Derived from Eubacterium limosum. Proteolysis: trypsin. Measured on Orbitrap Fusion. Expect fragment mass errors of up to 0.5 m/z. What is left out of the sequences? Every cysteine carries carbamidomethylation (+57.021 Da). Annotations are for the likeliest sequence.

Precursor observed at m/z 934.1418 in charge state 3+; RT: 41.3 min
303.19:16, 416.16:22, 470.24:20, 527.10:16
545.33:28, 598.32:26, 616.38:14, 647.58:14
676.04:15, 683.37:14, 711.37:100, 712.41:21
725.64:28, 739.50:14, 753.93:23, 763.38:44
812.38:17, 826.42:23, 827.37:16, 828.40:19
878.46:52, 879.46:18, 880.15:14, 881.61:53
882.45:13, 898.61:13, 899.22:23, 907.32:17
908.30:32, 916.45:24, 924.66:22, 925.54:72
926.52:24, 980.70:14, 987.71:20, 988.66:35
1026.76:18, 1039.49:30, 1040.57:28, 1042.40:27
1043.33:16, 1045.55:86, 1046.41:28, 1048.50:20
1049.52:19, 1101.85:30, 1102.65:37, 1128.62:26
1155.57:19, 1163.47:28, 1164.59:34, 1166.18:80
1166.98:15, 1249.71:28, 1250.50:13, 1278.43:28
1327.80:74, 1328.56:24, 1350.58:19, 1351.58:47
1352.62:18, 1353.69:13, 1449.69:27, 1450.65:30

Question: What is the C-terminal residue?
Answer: K = lysine.

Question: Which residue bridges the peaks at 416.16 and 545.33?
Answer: The residue matching the gap of 129.17 is glutamate (E), residue mass 129.04.

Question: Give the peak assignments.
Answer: 303.19 y3 +GVK, 416.16 y4 +L, 545.33 y5 +E, 616.38 y6 +A, 763.38 y7 +F, 878.46 y8 +D, 1048.50 y10 +IG, 1163.47 y11 +D, 1351.58 y13 +GM, 1450.65 y14 +V, 881.61 y17^2 +PDV, 1045.55 y20^2 +DVN, 1166.18 y23^2 +GAI, 470.24 b5, 598.32 b7 +GA, 711.37 b8 +I, 826.42 b9 +D, 925.54 b10 +V, 1039.49 b11 +N, 1350.58 b14 +PDV, 676.04 b14^2, 1449.69 b15 +V, 753.93 b16^2 +G, 1249.71 b25^2, 1327.80 b27^2 +GV, 924.66 b19-H2O^2, 683.37 a8, 725.64 b15^2 or y14^2, 1128.62 b23^2 or y22-H2O^2, 712.41 b8 iso1, 827.37 b9 iso1, 879.46 y8 iso1, 926.52 b10 iso1, 1352.62 y13 iso1

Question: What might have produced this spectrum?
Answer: GAEIVGAIDVNPDVVGMDIGDFAELGVK, 0.99